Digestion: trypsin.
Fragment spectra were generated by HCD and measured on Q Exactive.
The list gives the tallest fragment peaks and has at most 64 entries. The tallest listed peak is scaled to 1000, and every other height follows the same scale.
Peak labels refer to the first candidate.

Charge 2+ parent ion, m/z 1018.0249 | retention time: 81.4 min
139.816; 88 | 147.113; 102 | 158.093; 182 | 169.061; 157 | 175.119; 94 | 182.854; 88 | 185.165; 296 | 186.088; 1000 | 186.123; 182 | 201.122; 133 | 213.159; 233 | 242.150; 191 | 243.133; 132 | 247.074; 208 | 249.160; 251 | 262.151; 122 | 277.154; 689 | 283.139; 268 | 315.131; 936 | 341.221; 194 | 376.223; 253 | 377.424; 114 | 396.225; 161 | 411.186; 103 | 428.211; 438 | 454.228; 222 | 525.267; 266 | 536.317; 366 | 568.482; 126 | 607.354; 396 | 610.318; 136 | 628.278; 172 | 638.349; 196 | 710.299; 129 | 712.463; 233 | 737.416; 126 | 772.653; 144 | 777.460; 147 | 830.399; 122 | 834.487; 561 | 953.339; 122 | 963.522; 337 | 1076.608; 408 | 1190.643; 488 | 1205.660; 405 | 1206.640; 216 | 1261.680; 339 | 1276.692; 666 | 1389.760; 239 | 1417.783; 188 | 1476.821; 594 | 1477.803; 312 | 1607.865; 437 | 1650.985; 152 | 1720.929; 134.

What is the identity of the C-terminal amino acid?
Lysine, i.e. K.

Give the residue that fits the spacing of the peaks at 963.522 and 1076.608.
Taking the difference yields 113.086, in agreement with leucine or isoleucine (L/I), residue mass 113.084.

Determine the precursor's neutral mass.
That works out to 2034.035 Da: (m/z − 1.00728) × 2.

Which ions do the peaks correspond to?
147.11 y1 | 536.32 y5 | 607.35 y6 | 777.46 y8 | 834.49 y9 | 963.52 y10 | 1076.61 y11 | 1205.66 y12 | 1276.69 y13 | 1389.76 y14 | 1476.82 y15 | 1607.87 y16 | 1720.93 y17 | 186.09 b2 | 315.13 b3 | 428.21 b4 | 830.40 b8 | 169.06 b2-NH3 | 411.19 b4-NH3 | 628.28 b6-H2O | 158.09 a2 | 186.12 int. GK | 201.12 int. SL | 242.15 int. GIA | 243.13 int. EL

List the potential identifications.
NAELMSLAEIEGGIAGFGKK
P(correct): 90%

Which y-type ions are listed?
y1, y5, y6, y8, y9, y10, y11, y12, y13, y14, y15, y16 and y17.

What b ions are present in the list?
b2, b3, b4 and b8.

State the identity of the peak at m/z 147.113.
Assignment for m/z 147.113: y1, i.e. the last residue (K), charge 1+.